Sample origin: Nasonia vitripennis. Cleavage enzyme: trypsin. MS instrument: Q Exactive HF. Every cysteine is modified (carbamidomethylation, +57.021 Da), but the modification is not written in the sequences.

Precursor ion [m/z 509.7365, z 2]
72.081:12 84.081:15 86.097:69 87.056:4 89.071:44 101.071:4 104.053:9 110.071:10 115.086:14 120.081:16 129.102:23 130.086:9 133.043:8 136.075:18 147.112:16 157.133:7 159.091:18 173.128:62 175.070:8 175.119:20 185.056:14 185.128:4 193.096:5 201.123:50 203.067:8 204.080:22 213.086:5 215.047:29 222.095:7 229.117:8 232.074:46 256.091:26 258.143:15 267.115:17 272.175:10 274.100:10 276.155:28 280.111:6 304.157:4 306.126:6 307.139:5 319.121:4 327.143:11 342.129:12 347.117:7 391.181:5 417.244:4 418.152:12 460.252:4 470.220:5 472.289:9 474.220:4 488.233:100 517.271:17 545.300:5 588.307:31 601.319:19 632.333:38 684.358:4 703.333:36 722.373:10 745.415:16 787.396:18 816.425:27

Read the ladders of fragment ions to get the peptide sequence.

Neutral precursor mass: 1017.458 Da, from m/z 509.7365 at charge 2+.

y ions, from the C-terminus, starting at water plus a proton (19.018):
y1 147.112: +128.094 = K
y2 276.155: +129.043 = E
y3 391.181: +115.026 = D
y4 488.233: +97.052 = P
y5 601.319: +113.086 = L/I
y6 787.396: +186.077 = W
Remainder from the last y ion to MH+: 231.07 = a gap that could be A + C(+57.02)

b series, read from the N-terminus, beginning at a proton (1.007):
b2 232.074: +231.067 = a gap that could be A + C(+57.02)
b3 418.152: +186.078 = W

Together the steps give [231.067 Da]WLPDEK, with each open stretch written as its mass. I and L are not distinguished.

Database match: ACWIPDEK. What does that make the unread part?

Gap 231.067 -> AC[+57.0215] (231.068)
The whole peptide comes to 1017.459 Da, against 1017.458 measured.

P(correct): 0.99
Fragment annotation: 488.233 y4, 86.097 imm(L/I), 232.074 b2, 276.155 y2, 129.102 y1-H2O, 204.080 a2, 601.319 y5, 787.396 y6, 159.091 imm(W), 147.112 y1, 258.143 y2-H2O, 84.081 imm(K-NH3), 418.152 b3, 342.129 internal-PDE, 130.086 y1-NH3, 133.043 imm(C(cam)), 391.181 y3, 470.220 y4-H2O, 474.220 y7^2+
Looks chimeric with: DSALSQLER [z=2] - 175.119 y1, 203.067 b2, 274.100 b3, 417.244 y3, 545.300 y4, 632.333 y5, 745.415 y6